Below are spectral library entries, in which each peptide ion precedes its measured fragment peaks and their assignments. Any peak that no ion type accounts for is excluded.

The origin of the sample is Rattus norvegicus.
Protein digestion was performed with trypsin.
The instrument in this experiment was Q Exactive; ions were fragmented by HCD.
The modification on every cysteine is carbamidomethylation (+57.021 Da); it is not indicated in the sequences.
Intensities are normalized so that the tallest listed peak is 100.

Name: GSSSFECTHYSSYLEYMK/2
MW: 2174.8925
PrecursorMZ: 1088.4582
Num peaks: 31
147.113 75 y1
260.142 12 y2-H2O
277.119 10 internal FE
278.152 92 y2
301.118 10 b4-H2O
402.176 9 internal THY
406.197 10 internal YLE
441.216 100 y3
448.184 14 b5-H2O
552.251 11 y4-H2O
570.260 54 y4
683.343 24 y5
846.397 31 y6
933.431 24 y7
965.378 31 a9
975.370 12 b9-H2O
993.364 47 b9
1020.469 71 y8
1156.438 60 b10
1183.521 67 y9
1243.460 21 b11
1320.598 73 y10
1330.496 19 b12
1421.643 39 y11
1475.542 13 b13-H2O
1493.562 17 b13
1581.654 37 y12
1606.640 27 b14
1710.703 30 y13
1735.684 71 b15
1898.775 18 b16
Est. probability: 99%

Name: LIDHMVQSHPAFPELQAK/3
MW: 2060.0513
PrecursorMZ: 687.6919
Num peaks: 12
147.113 9 y1
199.181 11 a2
218.150 9 y2
240.135 5 b4++
329.182 4 y3-NH3
343.195 6 y6++
685.388 15 y6
709.367 5 b6
832.449 8 y7
837.436 4 b7
974.508 100 y17++
1000.542 14 y9
Est. probability: 99%

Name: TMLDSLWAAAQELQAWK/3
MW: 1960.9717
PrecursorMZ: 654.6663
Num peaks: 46
143.082 13 internal AA
147.113 27 y1
159.092 100 Imm-W
200.104 19 internal AQ
205.101 61 a2
214.120 4 internal AAA
229.119 7 internal LD
230.129 5 internal WA-CO
233.096 40 b2
242.150 10 internal LQ
258.123 9 internal WA
271.142 5 internal AAQ
298.138 13 internal LDS-H2O
313.187 7 internal LQA
316.152 10 internal LDS
333.193 31 y2
346.179 4 b3
353.184 7 internal QEL-H2O
360.158 4 internal MLD
371.192 11 internal QEL
404.228 30 y3
442.230 8 internal AQEL
461.207 7 b4
514.274 8 y4-H2O
515.259 12 y4-NH3
530.226 7 b5-H2O
532.289 21 y4
548.242 6 b5
643.310 10 b6-H2O
645.376 31 y5
661.321 13 b6
756.392 4 y6-H2O
774.416 36 y6
829.395 6 b7-H2O
847.400 11 b7
884.456 4 y7-H2O
885.448 22 y7-NH3
900.429 7 b8-H2O
902.472 29 y7
918.441 14 b8
973.509 34 y8
989.475 6 b9
1027.528 5 y9-NH3
1044.549 32 y9
1115.583 19 y10
1301.649 6 y11
Est. probability: 99%